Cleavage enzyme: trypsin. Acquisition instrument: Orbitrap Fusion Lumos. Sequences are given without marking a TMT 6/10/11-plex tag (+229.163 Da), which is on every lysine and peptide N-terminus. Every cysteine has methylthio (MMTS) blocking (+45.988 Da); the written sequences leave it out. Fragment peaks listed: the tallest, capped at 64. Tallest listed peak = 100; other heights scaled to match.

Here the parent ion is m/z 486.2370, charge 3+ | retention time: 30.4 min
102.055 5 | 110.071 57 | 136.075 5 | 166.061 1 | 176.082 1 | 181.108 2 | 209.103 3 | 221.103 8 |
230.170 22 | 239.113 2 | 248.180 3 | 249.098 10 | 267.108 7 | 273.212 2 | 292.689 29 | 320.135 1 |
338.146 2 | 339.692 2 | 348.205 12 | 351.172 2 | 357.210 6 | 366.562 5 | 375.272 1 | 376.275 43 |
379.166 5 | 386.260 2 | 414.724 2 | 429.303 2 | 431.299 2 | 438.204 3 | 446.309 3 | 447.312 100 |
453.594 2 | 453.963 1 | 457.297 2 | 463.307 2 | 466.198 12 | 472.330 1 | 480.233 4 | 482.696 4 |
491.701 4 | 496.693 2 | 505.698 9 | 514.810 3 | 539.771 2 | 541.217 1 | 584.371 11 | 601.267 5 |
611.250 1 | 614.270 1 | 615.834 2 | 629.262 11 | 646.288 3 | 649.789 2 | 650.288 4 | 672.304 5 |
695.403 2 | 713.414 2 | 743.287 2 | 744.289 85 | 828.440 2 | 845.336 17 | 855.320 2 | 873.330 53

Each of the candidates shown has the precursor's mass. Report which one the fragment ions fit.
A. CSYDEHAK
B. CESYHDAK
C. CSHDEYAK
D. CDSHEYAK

A, namely CSYDEHAK.

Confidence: 99%
Ion assignments:
376.275: y_1
447.312: y_2
584.371: y_3
292.689: y_3^2
713.414: y_4
357.210: y_4^2
828.440: y_5
414.724: y_5^2
539.771: y_7^2
379.166: b_1
466.198: b_2
629.262: b_3
744.289: b_4
873.330: b_5
505.698: b_6^2
541.217: b_7^2
429.303: y_2-H2O
695.403: y_4-H2O
348.205: y_4-H2O^2
611.250: b_3-H2O
855.320: b_5-H2O
496.693: b_6-H2O^2
351.172: a_1
438.204: a_2
601.267: a_3
845.336: a_5
480.233: p-H2O^3
181.108: HA-CO internal
209.103: HA internal
239.113: EH-CO internal
249.098: EH-H2O internal
267.108: EH internal
320.135: EHA-H2O internal
338.146: EHA internal
102.055: immonium E
110.071: immonium H
136.075: immonium Y
230.170: tag ion